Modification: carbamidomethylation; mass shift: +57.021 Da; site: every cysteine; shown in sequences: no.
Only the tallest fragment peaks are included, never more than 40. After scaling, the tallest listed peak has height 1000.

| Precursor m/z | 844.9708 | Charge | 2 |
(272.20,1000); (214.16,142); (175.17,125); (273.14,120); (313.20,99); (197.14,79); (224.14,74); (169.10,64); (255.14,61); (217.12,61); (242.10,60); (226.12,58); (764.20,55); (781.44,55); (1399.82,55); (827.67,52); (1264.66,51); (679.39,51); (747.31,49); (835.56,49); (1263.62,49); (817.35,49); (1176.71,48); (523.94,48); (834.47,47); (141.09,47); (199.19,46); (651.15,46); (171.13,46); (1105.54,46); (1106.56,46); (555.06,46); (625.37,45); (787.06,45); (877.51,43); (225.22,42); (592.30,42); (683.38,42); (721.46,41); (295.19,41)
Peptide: QIALGTSKLNYLDPR
ID confidence: 99%
Alternative assignments: none found
Elemental formula: C75H125N21O23; Precursor mass error: +0.8 ppm; Bonds covered: 6 of 14
Ions assigned: y1 175.17 | a2 214.16 | b2-H2O 224.14 | b2 242.10 | y2-NH3 255.14 | y2 272.20 | b3-H2O 295.19 | b3 313.20 | b8-H2O 781.44 | y9 1105.54 | y11 1263.62 | b13-H2O 1399.82

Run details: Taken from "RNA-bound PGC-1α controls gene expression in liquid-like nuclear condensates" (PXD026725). Species of origin: Mus musculus. The protease here was trypsin. Fragments were measured at unit resolution, so match them within 0.5 m/z.